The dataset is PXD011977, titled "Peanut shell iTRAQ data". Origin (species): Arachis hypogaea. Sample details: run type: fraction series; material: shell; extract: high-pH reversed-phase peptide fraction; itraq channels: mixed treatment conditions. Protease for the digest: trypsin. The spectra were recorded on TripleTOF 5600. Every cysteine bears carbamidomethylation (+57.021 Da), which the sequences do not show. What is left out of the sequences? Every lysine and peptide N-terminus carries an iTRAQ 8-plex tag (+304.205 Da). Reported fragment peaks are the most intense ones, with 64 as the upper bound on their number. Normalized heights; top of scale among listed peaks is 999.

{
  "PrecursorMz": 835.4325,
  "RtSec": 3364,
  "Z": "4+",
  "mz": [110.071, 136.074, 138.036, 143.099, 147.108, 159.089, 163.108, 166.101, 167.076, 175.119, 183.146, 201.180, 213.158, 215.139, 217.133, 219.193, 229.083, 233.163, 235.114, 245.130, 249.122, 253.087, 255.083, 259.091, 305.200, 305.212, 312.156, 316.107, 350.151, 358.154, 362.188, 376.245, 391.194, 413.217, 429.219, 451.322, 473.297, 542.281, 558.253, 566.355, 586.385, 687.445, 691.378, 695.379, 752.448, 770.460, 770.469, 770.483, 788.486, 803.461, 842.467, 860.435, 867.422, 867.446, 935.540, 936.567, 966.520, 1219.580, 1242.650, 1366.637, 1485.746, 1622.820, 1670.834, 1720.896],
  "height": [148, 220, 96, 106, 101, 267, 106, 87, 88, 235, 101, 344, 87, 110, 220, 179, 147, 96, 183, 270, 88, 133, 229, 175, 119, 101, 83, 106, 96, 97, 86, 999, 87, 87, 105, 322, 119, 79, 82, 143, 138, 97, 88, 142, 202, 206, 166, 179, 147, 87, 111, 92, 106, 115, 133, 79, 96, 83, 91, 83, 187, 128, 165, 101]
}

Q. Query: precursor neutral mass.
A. Using (m/z − 1.00728) × 4, the mass is 3337.701 Da.

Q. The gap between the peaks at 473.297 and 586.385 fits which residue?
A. gap=113.088; residue=leucine or isoleucine (L/I); residue mass=113.084

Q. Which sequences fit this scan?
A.
- APITTFIVEPFVPHDQEFYLSIVSER (secure)

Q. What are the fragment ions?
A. {"immonium H": 110.071, "immonium Y": 136.074, "y(1)": 175.119, "tag ion": 305.212, "b(1)": 376.245, "y(3)": 391.194, "b(2)": 473.297, "b(3)": 586.385, "b(4)": 687.445, "b(5)-H2O": 770.469, "b(5)": 788.486, "y(7)": 803.461, "y(14)++": 860.435, "b(6)": 935.540, "y(8)": 966.520, "y(10)": 1242.650, "y(12)": 1485.746}

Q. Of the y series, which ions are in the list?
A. y1, y3, y7, y8, y10, y12 and y14.